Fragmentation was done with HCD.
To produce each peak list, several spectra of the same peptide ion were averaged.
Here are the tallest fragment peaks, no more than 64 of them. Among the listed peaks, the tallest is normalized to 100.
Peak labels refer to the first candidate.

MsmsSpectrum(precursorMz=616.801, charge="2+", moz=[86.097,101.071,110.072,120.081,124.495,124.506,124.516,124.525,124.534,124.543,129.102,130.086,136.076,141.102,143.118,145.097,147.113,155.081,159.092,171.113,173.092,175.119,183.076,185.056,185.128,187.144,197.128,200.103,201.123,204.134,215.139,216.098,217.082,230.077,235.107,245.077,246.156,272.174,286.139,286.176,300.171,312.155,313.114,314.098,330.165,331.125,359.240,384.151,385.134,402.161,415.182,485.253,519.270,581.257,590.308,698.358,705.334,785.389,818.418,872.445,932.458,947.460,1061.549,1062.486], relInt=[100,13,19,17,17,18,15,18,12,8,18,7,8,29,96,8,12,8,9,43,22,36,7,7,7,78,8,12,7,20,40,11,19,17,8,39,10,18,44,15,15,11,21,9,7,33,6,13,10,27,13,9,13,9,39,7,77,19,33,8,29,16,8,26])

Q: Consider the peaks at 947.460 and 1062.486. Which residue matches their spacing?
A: For a gap of 115.026, the match is aspartate (D), with residue mass 115.027.

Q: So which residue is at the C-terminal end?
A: Arginine (R).

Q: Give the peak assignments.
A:
| m/z | ion |
|---|---|
| 175.119 | y1 |
| 246.156 | y2 |
| 359.240 | y3 |
| 519.270 | y4 |
| 590.308 | y5 |
| 705.334 | y6 |
| 818.418 | y7 |
| 947.460 | y8 |
| 1062.486 | y9 |
| 171.113 | b2 |
| 286.139 | b3 |
| 415.182 | b4 |
| 143.118 | a2 |
| 185.128 | IA internal |
| 217.082 | DE-CO internal |
| 245.077 | DE internal |
| 86.097 | immonium L/I |

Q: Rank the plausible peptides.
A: GLDEIDAC[Carbamidomethyl]IAR
Match confidence: 0.99

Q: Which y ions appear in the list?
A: y1, y2, y3, y4, y5, y6, y7, y8 and y9.

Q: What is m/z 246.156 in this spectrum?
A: The peak at m/z 246.156 comes from y2, that is, the last 2 residues (AR), charge 1+.

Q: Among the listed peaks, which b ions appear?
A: b2, b3 and b4.